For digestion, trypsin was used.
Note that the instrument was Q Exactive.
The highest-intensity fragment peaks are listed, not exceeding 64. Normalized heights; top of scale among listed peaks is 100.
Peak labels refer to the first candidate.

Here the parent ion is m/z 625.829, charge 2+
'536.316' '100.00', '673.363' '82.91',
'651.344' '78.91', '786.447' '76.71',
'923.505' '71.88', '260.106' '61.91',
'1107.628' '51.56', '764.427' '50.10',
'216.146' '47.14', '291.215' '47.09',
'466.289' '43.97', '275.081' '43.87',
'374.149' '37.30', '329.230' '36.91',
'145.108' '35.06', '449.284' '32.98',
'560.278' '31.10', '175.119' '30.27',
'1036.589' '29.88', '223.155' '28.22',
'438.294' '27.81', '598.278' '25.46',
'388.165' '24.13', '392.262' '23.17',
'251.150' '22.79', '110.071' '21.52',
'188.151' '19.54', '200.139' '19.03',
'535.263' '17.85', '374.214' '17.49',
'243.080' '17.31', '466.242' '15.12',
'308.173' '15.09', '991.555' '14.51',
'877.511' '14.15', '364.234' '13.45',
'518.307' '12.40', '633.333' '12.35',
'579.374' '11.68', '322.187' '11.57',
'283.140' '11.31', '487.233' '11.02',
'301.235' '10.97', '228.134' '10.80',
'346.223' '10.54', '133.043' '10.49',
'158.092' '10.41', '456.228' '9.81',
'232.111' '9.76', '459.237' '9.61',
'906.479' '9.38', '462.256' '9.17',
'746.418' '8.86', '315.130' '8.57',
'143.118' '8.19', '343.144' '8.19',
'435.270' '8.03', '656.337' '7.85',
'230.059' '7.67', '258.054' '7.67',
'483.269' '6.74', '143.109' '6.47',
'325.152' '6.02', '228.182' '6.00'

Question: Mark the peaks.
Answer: y1 = 291.215, y2 = 392.262, y3 = 449.284, y4 = 536.316, y5 = 651.344, y6 = 764.427, y7 = 877.511, y8 = 991.555, b2 = 260.106, b3 = 374.149, b4 = 487.233, y4-H2O = 518.307, y5-H2O = 633.333, y6-H2O = 746.418, a2 = 232.111, a4 = 459.237, internal-C(+57.02)NL = 388.165, C(cam) immonium = 133.043, intact tag = 145.108

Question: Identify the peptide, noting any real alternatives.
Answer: VC(+57.02)NLIDSGTK(+144.10)
Reliability: 99%